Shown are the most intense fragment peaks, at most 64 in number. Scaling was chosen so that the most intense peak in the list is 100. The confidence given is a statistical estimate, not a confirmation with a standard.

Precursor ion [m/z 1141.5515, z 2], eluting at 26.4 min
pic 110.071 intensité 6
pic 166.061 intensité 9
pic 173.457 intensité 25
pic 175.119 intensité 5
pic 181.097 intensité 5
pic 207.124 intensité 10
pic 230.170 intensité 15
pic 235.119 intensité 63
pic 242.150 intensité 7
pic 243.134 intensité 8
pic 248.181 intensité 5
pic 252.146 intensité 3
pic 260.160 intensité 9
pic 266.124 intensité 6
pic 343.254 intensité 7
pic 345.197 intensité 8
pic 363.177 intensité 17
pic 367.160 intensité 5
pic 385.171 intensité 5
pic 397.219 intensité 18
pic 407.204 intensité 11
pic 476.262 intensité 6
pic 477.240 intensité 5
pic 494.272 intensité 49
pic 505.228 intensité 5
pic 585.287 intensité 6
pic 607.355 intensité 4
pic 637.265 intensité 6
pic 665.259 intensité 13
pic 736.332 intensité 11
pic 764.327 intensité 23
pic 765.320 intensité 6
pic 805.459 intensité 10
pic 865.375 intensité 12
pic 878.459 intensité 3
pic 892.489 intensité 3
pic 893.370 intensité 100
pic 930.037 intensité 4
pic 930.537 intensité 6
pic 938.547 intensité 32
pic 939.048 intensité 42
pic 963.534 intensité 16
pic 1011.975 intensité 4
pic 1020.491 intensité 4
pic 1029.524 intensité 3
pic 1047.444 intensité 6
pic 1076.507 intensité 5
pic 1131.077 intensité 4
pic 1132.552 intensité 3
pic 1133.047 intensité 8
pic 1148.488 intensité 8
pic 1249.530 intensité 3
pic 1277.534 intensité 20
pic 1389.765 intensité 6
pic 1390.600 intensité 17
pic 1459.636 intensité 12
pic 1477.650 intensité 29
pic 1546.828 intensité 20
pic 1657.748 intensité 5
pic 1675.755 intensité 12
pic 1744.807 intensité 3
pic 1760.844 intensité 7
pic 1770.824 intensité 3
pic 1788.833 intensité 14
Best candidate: [+229.1629]-DC[+57.0215]C[+57.0215]VEPGTELSPTLPHQL (near certain, 99%)
Chemical formula: C94[13C]4H157N24[15N]O33S2
Calculated mass: 2281.0922 Da
Error: -1.6 ppm
Source protein: Calcium/calmodulin-dependent protein kinase type 1 (CAMK1, Q14012)
Position in protein: 353-370
Species: Homo sapiens
Residues the ladder does not order: P6-G7, P12-T13, Q17-L18
Ion assignments:
m/z 893.370: b5
m/z 235.119: int. PH
m/z 494.272: y4
m/z 1477.650: b11
m/z 764.327: b4
m/z 1277.534: b9
m/z 397.219: y3
m/z 363.177: int. PHQ
m/z 230.170: intact tag
m/z 1788.833: b14
m/z 665.259: b3
m/z 1675.755: b13
m/z 865.375: a5
m/z 1459.636: b11-H2O
m/z 736.332: a4
m/z 207.124: int. PH-CO
m/z 805.459: y7
m/z 260.160: y2
m/z 1148.488: b8
m/z 345.197: b1
m/z 1133.047: parent-NH3++
m/z 243.134: y2-NH3
m/z 242.150: y2-H2O
m/z 1760.844: y16-NH3
m/z 266.124: int. HQ
m/z 110.071: immonium H
m/z 476.262: y4-H2O
m/z 585.287: int. PGTELS
m/z 1047.444: b7
m/z 637.265: a3
m/z 505.228: b2
m/z 385.171: int. EPGT
m/z 1657.748: b13-H2O
m/z 1011.975: b16++
m/z 607.355: y5
m/z 892.489: y8
m/z 1132.552: parent-H2O++
m/z 1770.824: b14-H2O

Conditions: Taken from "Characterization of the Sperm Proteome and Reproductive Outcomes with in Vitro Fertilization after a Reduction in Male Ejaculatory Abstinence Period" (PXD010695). Species of origin: Homo sapiens. Sample details: material: sperm from semen; clinical group: normal. Cleaved with trypsin. Spectra from Orbitrap Fusion, fragmentation method HCD.